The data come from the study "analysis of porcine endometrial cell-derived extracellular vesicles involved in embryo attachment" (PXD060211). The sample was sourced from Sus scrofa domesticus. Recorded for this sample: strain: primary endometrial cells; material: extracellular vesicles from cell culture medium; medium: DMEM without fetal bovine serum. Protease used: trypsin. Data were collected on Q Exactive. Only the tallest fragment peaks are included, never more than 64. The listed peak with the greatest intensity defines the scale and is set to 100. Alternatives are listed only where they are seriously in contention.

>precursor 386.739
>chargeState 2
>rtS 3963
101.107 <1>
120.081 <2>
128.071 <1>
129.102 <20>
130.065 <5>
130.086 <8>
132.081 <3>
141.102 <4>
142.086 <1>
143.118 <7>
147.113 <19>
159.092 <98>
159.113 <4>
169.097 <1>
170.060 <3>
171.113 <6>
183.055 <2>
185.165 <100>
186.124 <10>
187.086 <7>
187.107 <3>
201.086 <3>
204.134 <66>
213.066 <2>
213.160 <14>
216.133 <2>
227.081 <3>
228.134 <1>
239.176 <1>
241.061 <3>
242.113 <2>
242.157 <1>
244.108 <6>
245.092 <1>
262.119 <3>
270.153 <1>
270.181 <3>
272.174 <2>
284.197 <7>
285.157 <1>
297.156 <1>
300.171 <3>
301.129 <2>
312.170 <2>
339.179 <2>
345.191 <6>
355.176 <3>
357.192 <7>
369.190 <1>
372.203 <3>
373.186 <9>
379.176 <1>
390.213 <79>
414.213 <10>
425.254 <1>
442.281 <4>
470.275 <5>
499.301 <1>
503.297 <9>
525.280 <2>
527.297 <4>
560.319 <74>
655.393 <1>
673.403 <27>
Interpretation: VLGLWGK - very strong, 99%
Theoretical neutral mass: 771.4643 Da
Cleavages seen: 6 of 6
Termini: one end was not made by the enzyme
Residues the ladder does not order: none
Identified fragments:
147.11,y1 +K
204.13,y2 +G
390.21,y3 +W
503.30,y4 +L
560.32,y5 +G
673.40,y6 +L
213.16,b2 +VL
270.18,b3 +G
129.10,y1-H2O
130.09,y1-NH3
186.12,y2-H2O
187.11,y2-NH3
372.20,y3-H2O
373.19,y3-NH3
185.17,a2
143.12,internal-LG-CO
171.11,internal-LG
244.11,internal-WG
272.17,internal-LW-CO
284.20,internal-LGL
300.17,internal-LW
357.19,internal-GLW
414.21,internal-GLWG
470.28,internal-LGLW
101.11,immonium K
159.09,immonium W